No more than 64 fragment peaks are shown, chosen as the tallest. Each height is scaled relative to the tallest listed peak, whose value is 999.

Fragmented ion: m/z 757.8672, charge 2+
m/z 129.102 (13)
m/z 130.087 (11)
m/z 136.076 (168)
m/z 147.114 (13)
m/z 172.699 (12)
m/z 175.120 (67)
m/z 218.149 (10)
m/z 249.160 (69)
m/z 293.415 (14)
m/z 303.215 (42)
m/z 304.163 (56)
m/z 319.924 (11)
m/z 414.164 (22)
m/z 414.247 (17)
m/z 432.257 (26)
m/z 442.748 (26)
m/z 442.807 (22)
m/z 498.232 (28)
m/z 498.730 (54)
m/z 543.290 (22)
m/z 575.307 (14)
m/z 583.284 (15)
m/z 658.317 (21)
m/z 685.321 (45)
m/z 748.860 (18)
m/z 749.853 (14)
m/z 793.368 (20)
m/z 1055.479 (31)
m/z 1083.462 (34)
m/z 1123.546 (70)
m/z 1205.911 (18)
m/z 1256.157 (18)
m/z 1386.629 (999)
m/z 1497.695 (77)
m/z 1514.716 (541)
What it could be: {"YLDNAQLNEERK with a sodium ion in place of a proton (+21.982 Da) (unlocalised)": 0.40, "anything else": 0.60}
Measured neutral mass: 1513.720 Da
Assignments:
129.102,y1-H2O
130.087,y1-NH3
136.076,immonium Y
147.114,y1
249.160,a2
303.215,y2
414.247,y3-H2O
432.257,y3
583.284,y4
748.860,precursor-H2O++
1055.479,a9
1083.462,b9
1123.546,y9
1514.716,precursor

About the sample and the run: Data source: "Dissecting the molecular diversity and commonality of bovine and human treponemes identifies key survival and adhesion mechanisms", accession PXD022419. Recorded for this sample: material: cell pellet. Enzymatic digestion was performed using trypsin. Source instrument: Q Exactive.